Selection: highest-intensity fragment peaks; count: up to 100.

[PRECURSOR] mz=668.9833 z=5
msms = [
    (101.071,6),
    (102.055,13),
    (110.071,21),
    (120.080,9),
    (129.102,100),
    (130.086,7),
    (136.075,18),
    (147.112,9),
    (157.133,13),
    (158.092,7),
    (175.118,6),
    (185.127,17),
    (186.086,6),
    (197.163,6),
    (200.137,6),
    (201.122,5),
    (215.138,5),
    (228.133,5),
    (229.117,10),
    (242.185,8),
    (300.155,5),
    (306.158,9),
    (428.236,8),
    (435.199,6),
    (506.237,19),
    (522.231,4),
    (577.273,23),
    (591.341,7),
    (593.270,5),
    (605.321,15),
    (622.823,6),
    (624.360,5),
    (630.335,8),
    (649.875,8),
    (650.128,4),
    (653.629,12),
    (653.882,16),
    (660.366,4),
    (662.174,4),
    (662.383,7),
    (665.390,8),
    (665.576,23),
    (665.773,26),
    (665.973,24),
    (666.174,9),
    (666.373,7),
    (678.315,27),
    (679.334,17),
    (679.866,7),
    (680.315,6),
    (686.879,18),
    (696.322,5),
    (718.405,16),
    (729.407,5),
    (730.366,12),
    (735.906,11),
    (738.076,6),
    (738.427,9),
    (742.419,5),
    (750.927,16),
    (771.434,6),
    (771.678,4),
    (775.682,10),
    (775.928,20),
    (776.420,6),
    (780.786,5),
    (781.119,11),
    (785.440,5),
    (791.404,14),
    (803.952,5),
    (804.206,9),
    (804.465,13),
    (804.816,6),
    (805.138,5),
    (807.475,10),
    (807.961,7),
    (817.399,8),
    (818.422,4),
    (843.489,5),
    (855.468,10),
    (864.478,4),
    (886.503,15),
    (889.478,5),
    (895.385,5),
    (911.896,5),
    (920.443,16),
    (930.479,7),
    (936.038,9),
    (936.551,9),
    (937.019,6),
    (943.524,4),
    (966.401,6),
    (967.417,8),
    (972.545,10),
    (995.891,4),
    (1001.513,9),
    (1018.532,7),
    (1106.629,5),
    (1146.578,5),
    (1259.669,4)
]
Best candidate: KINASTDSLAKDLIVSALKLIQYHLTQQTK [0.99]
Backbone bonds with an ion: 20 of 29
Order not fixed by the main ion series: K1-I2, A4-D7, S16-A17, T26-T29
Marked peaks: Q immonium = 101.071; H immonium = 110.071; y1-H2O = 129.102; y1-NH3 = 130.086; Y immonium = 136.075; y1 = 147.112; b2 = 242.185; y7²⁺ = 428.236; y15³⁺ = 591.341; y5 = 605.321; b12²⁺ = 622.823; y16³⁺ = 624.360; y10²⁺ = 630.335; p-NH3⁵⁺ = 665.576; p-NH3⁵⁺ iso1 = 665.773; p-NH3⁵⁺ iso2 = 665.973; p-NH3⁵⁺ iso3 = 666.174; y11²⁺ = 686.879; y6 = 718.405; b7 = 730.366; b14²⁺ = 735.906; y12-NH3²⁺ = 742.419; y12²⁺ = 750.927; y20³⁺ = 780.786; y20³⁺ iso1 = 781.119; b15²⁺ = 785.440; y21³⁺ = 804.465; y13²⁺ = 807.475; b8 = 817.399; y7 = 855.468; b17²⁺ = 864.478; y15²⁺ = 886.503; b9 = 930.479; y16²⁺ = 936.038; y27³⁺ = 995.891; b10 = 1001.513; y8 = 1018.532; y19²⁺ = 1106.629; y9 = 1146.578; y10 = 1259.669

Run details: Biological source: Homo sapiens. The sample: material: ejaculated spermatozoa. The peptide ions were fragmented by HCD.